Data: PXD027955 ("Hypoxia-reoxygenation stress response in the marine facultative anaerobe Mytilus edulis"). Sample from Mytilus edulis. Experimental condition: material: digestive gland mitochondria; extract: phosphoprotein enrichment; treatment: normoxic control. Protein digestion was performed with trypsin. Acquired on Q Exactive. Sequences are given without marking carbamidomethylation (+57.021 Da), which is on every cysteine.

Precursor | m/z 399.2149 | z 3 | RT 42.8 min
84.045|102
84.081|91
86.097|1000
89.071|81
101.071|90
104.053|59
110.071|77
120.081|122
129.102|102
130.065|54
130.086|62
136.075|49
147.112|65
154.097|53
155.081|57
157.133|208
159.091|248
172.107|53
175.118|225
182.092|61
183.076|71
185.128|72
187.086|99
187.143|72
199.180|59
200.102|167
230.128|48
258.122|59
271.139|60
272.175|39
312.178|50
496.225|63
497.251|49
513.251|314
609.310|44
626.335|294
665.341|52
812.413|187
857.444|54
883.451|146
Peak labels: 175.12 y1 +R | 312.18 y2 +H | 513.25 y4 +NS | 626.34 y5 +L | 812.41 y6 +W | 883.45 y7 +A | 185.13 b2 +LA | 496.23 y4-NH3 | 609.31 y5-NH3 | 497.25 y8-H2O++ | 157.13 a2 | 172.11 internal AQ-CO | 200.10 internal AQ | 230.13 internal AW-CO | 258.12 internal AW | 271.14 internal AQA | 84.05 immonium Q-NH3 | 86.10 immonium L/I | 101.07 immonium Q | 110.07 immonium H | 159.09 immonium W
Likeliest peptide: LAQAWLNSHR
Posterior probability: 99%
Mods: none
Molecular formula: C53H82N18O14
Precursor error: -2.4 ppm
Share of listed intensity explained: 73%
Backbone bonds with an ion: 7 of 9
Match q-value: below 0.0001
Protein: PAT complex subunit CCDC47 (MEDL_14961, A0A8S3QXI2)
Species: Mytilus edulis
Neutral mass: 1194.623 Da
Order not shown by the fragments: L1-A2, N7-S8